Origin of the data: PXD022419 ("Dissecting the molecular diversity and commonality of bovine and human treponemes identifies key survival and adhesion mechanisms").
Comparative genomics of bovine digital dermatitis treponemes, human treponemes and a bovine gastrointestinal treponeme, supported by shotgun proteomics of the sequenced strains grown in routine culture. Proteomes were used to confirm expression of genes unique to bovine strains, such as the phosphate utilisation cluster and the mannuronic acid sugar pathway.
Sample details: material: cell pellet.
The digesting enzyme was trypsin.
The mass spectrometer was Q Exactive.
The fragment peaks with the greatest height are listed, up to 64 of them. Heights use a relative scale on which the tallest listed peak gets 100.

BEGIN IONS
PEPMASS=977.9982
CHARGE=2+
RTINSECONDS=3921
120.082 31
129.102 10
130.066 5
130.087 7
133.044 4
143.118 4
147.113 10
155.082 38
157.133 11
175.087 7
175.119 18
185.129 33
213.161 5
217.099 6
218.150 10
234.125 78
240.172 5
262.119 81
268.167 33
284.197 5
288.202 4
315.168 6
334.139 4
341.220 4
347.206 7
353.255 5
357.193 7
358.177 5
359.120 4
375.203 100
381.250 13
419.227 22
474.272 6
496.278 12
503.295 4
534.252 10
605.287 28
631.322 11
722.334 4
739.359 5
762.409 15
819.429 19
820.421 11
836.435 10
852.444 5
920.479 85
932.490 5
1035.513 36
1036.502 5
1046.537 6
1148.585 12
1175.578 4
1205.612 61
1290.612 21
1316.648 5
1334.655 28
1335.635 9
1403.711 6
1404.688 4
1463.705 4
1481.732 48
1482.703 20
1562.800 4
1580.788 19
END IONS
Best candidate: NFIVFEGIDGTGTTSQLR
Confidence: almost certain
Runners-up: nothing close
Calculated monoisotopic mass: 1953.9796 Da
Ion assignments: 175.119 y1; 288.202 y2; 503.295 y4; 762.409 y7; 1148.585 y11; 1205.612 y12; 1334.655 y13; 1481.732 y14; 1580.788 y15; 262.119 b2; 375.203 b3; 474.272 b4; 920.479 b8; 1035.513 b9; 1316.648 y13-H2O; 1463.705 y14-H2O; 1562.800 y15-H2O; 357.193 b3-H2O; 358.177 b3-NH3; 1175.578 b11-H2O; 234.125 a2; 347.206 a3; 213.161 internal-IV; 334.139 internal-FEG; 120.082 imm(F)
Likely interfering peptide: LAVPGLLDENITIADSNAK [z=2] - 147.113 y1; 185.129 b2; 218.150 y2; 284.197 b3; 381.250 b4; 419.227 y4; 534.252 y5; 605.287 y6; 1290.612 y12